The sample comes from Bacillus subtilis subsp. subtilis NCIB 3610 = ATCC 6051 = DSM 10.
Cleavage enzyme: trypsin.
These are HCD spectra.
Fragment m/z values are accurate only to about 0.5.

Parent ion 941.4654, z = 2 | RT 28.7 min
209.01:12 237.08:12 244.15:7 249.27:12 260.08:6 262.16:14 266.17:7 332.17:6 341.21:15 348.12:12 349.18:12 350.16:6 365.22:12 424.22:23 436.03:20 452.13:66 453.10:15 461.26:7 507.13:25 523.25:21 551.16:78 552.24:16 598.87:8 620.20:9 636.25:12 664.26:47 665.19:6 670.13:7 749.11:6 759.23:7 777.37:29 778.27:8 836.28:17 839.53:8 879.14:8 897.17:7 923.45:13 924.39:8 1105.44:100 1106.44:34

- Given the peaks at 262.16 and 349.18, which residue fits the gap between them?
  For a gap of 87.02, the match is serine (S), with residue mass 87.03.

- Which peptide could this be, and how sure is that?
  1) SVQHVLLPENEEASSDK - 99%

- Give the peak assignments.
  244.15 y2-H2O, 262.16 y2, 332.17 y3-NH3, 349.18 y3, 424.22 a4, 436.03 y4, 452.13 b4, 453.10 b4 isotope, 507.13 y5, 523.25 a5, 551.16 b5, 552.24 b5 isotope, 636.25 y6 or a6, 664.26 b6, 665.19 b6 isotope, 759.23 b7-H2O, 777.37 b7, 778.27 b7 isotope, 839.53 y15-H2O 2+, 879.14 y8, 1105.44 y10, 1106.44 y10 isotope

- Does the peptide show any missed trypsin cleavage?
  The peptide contains none.